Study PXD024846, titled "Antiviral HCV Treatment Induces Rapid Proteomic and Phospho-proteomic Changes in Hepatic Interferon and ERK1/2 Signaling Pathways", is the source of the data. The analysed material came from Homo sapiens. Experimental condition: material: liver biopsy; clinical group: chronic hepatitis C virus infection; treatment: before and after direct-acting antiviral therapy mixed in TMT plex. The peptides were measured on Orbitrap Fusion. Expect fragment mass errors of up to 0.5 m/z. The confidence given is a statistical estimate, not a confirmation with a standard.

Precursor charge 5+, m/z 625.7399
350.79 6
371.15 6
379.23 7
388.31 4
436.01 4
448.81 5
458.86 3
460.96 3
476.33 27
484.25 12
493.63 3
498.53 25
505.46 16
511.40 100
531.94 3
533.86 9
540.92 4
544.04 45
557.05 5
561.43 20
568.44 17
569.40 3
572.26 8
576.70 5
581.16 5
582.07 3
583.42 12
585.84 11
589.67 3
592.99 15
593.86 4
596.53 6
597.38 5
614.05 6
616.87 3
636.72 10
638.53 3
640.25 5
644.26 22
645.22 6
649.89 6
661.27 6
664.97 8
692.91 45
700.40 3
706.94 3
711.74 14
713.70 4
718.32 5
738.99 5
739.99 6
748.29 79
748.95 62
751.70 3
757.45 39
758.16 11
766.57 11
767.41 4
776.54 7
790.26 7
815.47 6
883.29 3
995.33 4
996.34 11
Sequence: [+229.1629]-LK[+229.1629]PVIGVNTDPERS[+79.9663]EGHLC[+57.0215]LPVR
Match confidence: 95%
Modifications: a TMT 6/10/11-plex tag on the N-terminus, a TMT 6/10/11-plex tag on K2, phosphorylation on S14 and carbamidomethylation on C19
Error: -1.2 ppm
Intensity explained: 54%
Source protein: NAD kinase 2, mitochondrial (NADK2, Q4G0N4)
Position in protein: 175-197
Peak identities: 371.15: y3, 476.33: y8(2+), 484.25: y4, 505.46: b5(2+), 511.40: y13-H3PO4(3+) or y12(3+), 533.86: b6(2+), 544.04: y13(3+), 583.42: b7(2+) or y15-H3PO4(3+), 644.26: y5, 645.22: y5 iso1, 692.91: b15-H3PO4(3+), 700.40: b2, 748.29: b10(2+), 757.45: y6, 766.57: y13-H3PO4(2+) or y12(2+), 815.47: y13(2+)